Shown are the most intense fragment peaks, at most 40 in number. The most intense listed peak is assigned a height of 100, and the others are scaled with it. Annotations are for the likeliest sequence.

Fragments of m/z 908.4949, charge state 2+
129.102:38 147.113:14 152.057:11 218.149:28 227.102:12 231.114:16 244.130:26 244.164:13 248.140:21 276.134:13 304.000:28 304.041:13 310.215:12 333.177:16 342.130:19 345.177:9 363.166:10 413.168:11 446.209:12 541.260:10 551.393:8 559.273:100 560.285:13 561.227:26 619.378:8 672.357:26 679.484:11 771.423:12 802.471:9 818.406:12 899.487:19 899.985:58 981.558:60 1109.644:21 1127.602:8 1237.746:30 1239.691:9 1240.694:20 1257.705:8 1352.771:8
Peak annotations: 147.113 is y1; 218.149 is y2; 333.177 is y3; 559.273 is y5; 672.357 is y6; 771.423 is y7; 981.558 is y9; 1109.644 is y10; 1237.746 is y11; 619.378 is y11(2+); 1352.771 is y12; 276.134 is b2; 363.166 is b3; 1257.705 is b11; 129.102 is y1-18; 541.260 is y5-18; 446.209 is b4-18; 561.227 is b5-18; 818.406 is b7-17; 1127.602 is b10-17; 1239.691 is b11-18; 1240.694 is b11-17; 248.140 is a2; 899.487 is precursor-18(2+); 899.985 is precursor-17(2+); 227.102 is internal PE; 244.130 is internal N[Deamidated]K; 342.130 is internal PED; 345.177 is internal TN[Deamidated]K; 413.168 is internal PEDA
Proposed peptide: QFSTN[Deamidated]KKPIVLPEDAK
ID confidence: 99%
Not ruled out: none in contention
Modified residues: deamidation on N5
Precursor error: -1.4 ppm
Explained intensity: 83%
Measured neutral mass: 1814.975 Da

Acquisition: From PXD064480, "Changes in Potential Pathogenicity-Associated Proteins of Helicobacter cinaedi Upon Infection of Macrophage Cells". The sample was prepared from Helicobacter cinaedi CCUG 18818 = ATCC BAA-847. Conditions of this sample: strain: ATCC BAA-847. Proteins were cut into peptides with trypsin. Run on Q Exactive HF.